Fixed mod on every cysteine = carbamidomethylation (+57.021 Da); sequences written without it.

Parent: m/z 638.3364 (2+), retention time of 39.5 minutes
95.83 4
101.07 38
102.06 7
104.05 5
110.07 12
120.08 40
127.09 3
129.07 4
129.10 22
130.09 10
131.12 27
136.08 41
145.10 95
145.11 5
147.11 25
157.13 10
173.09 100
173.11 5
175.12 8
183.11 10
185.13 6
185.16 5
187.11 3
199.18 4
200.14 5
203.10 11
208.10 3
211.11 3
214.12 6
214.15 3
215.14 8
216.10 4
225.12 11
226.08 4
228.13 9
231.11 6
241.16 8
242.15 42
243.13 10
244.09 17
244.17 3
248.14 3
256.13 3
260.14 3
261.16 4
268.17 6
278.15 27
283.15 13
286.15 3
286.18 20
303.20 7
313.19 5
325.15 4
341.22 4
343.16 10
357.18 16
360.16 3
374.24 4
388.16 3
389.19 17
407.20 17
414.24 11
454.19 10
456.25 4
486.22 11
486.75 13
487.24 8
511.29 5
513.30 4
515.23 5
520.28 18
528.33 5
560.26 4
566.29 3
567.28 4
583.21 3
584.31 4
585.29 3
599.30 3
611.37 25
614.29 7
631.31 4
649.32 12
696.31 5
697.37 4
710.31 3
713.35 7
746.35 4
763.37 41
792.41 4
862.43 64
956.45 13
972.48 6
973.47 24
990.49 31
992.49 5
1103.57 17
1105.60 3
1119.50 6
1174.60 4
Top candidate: TALQVNELEMK
Probability correct: 99%
Elemental formula: C54H94N14O19S | Monoisotopic mass: 1274.6540 Da | Precursor mass error: +3.3 ppm | Share of listed intensity explained: 68% | Cleavages seen: 9 of 10 | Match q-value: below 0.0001 | Order not fixed by the main ion series: T1-A2
Matched peaks: 101.07: Q immonium, 102.06: E immonium, 104.05: M immonium, 129.10: y1-H2O, 130.09: y1-NH3, 145.10: a2, 147.11: y1, 157.13: int AL-CO, 173.09: b2, 185.13: int AL, 200.14: int QV-CO, 214.12: int VN, 214.15: int LQ-CO, 215.14: int EL-CO, 216.10: int NE-CO, 225.12: int EL-H2O, 226.08: int NE-H2O, 228.13: int QV, 242.15: int LQ, 243.13: int EL, 244.09: int NE, 260.14: y2-H2O, 268.17: b3-H2O, 278.15: y2, 286.18: b3, 313.19: int ALQ, 325.15: int VNE-H2O, 341.22: int LQV, 343.16: int VNE, 357.18: int NEL, 389.19: y3-H2O, 407.20: y3, 414.24: b4, 456.25: int VNEL, 486.22: int NELE, 486.75: y8-H2O 2+, 513.30: b5, 520.28: y4, 631.31: y5-H2O, 649.32: y5, 763.37: y6, 862.43: y7, 972.48: y8-H2O, 973.47: y8-NH3, 990.49: y8, 1103.57: y9

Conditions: Proteolysis: trypsin. How were the ions fragmented? By HCD.